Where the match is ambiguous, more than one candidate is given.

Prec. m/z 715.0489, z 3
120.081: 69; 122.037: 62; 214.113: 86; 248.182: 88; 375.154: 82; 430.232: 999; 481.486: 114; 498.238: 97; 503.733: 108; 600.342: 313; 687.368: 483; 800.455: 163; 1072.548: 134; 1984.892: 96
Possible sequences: {"IGNILDLC(cm)TALSALSGIPADK": 0.90}
Mods: carboxymethylation on C8 | Calculated mass: 2142.1242 Da | Matched intensity: 72% | Backbone bonds with an ion: 5 of 20 | Protein's organism: Homo sapiens | Neutral mass: 2142.125 Da
Peaks accounted for:
120.081: 69 [unknown]; 122.037: 62 [unknown]; 214.113: 86 [unknown]; 248.182: 88 [unknown]; 375.154: 82 [unknown]; 430.232: 999 [y4]; 481.486: 114 [unknown]; 498.238: 97 [unknown]; 503.733: 108 [unknown]; 600.342: 313 [y6]; 687.368: 483 [y7]; 800.455: 163 [y8]; 1072.548: 134 [b10]; 1984.892: 96 [unknown]

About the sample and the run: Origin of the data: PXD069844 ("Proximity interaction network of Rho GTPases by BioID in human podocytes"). Species: Homo sapiens. Sample details: material: immortalized podocytes, streptavidin pulldown; treatment: BioID bait Rac1; genotype: nucleotide-free mutant. The protease here was trypsin. Instrument = Orbitrap Fusion.